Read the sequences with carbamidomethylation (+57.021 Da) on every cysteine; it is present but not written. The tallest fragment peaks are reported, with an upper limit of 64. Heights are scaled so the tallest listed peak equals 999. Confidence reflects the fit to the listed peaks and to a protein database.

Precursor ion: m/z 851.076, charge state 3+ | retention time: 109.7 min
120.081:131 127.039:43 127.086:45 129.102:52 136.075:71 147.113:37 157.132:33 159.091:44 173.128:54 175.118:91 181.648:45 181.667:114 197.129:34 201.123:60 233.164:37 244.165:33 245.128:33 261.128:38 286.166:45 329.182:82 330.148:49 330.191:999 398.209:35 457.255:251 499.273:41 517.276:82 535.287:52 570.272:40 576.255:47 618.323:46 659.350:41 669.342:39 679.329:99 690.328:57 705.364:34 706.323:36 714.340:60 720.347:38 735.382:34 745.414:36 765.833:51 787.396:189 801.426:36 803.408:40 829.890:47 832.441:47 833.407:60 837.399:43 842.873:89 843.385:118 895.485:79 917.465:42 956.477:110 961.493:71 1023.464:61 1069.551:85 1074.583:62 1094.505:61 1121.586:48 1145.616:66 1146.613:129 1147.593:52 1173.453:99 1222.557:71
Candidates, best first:
1. DRDGFVFGEAGALM(ox)LIETEEHAK (confidence 0.99)
Molecular formula: C111H171N29O38S; Bonds covered: 11 of 22; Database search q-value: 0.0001; Protein match: 3-oxoacyl-[acyl-carrier-protein] synthase 1 (kasA, P9WQD9); Neutral mass: 2550.206 Da; Stretches of unproven order: D1-V6, G8-E9, L13-M14, T18-A22
Assignments: 120.081 imm. F; 129.102 y1-H2O; 147.113 y1; 201.123 y2-NH3; 535.287 y9²⁺; 576.255 b11²⁺; 690.328 b6; 714.340 y6; 837.399 b7; 843.385 y7; 956.477 y8; 1023.464 b9; 1069.551 y9; 1094.505 b10; 1222.557 b12

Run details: Sampled organism(s): Mycobacterium tuberculosis H37Rv. The proteins underwent trypsin digestion. Recorded on Orbitrap Eclipse.